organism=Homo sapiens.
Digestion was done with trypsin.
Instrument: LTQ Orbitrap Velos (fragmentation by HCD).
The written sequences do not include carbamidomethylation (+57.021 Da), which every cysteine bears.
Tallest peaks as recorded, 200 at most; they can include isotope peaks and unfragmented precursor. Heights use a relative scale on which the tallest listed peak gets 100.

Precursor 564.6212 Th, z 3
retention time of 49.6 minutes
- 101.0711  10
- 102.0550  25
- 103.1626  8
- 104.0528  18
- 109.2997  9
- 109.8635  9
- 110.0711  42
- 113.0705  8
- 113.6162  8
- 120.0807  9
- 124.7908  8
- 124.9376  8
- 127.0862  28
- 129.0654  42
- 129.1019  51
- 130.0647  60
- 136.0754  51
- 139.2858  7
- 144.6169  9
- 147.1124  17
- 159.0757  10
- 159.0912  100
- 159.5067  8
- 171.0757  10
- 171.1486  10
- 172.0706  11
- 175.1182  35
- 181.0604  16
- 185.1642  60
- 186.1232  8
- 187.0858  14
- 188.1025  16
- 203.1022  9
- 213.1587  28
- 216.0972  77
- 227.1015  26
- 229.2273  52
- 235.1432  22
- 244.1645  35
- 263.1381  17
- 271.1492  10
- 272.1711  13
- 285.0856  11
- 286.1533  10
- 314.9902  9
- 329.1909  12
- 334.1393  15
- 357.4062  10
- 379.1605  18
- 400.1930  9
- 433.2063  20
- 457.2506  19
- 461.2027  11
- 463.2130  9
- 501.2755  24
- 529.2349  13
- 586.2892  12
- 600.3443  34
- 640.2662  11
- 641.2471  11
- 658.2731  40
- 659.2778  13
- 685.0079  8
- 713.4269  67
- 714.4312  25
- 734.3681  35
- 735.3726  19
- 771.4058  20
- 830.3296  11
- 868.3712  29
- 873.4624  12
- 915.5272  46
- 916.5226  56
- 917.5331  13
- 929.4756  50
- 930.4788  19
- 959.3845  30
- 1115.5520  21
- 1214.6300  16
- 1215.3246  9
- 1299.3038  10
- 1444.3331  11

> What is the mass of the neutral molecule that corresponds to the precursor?
With 1.00728 as the proton mass, (m/z − 1.00728) × 3 = 1690.842 Da.

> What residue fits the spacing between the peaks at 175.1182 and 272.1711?
The observed gap, 97.0529, agrees with the residue mass of proline (P), 97.0528.

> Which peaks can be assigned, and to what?
101.0711 Imm-Q
102.0550 Imm-E
136.0754 Imm-Y
159.0912 Imm-W
175.1182 y1
188.1025 a2
216.0972 b2
272.1711 y2
379.1605 b3
457.2506 y4
461.2027 b4-17
586.2892 y5
771.4058 y7
929.4756 y9
930.4788 y9 13C
1115.5520 y10
1214.6300 y11

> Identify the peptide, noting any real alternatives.
TNYVVWGTGKEGQPR
Confidence: confident, 99%
Another precursor seems to contribute: NREEEWDPEYTPK (3+, m/z 564.92): y1 147.1124, y2 244.1645, b2 271.1492, b3 400.1930, b4 529.2349, b5 658.2731, y6 734.3681, b7 959.3845